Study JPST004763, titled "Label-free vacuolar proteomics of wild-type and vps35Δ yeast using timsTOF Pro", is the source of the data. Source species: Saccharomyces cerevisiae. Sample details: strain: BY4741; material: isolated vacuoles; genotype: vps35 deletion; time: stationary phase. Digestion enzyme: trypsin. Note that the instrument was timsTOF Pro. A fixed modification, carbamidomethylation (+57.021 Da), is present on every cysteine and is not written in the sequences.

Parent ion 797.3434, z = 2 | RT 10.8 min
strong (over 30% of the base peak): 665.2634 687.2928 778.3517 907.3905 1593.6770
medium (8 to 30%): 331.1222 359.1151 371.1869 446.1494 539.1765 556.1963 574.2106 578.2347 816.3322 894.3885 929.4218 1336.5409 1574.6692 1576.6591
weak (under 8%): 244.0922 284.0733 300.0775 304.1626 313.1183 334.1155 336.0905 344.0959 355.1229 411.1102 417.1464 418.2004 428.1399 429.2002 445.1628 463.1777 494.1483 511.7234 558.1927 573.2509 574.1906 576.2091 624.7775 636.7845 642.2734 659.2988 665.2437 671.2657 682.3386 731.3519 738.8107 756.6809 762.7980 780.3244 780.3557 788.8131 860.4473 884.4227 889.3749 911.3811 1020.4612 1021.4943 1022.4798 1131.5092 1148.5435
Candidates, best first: {"DQDSQIELSCNER": "confident"}
Formula: C61H100N20O28S; Monoisotopic mass: 1592.6737 Da; Error: -0.9 ppm; Share of listed intensity explained: 68%; Bonds covered: 10 of 12; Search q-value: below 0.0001; Measured neutral mass: 1592.672 Da; Stretches of unproven order: D1-Q2, E12-R13
What each peak is:
244.09,b2
304.16,y2
331.12,a3
359.12,b3
418.20,y3
428.14,b4-18
446.15,b4
556.20,b5-18
574.21,b5
578.23,y4
659.30,a6
665.26,y5
687.29,b6
778.35,y6
816.33,b7
889.37,y7-18
907.39,y7
929.42,b8
1020.46,y8
1131.51,y9-17
1148.54,y9
1593.68,parent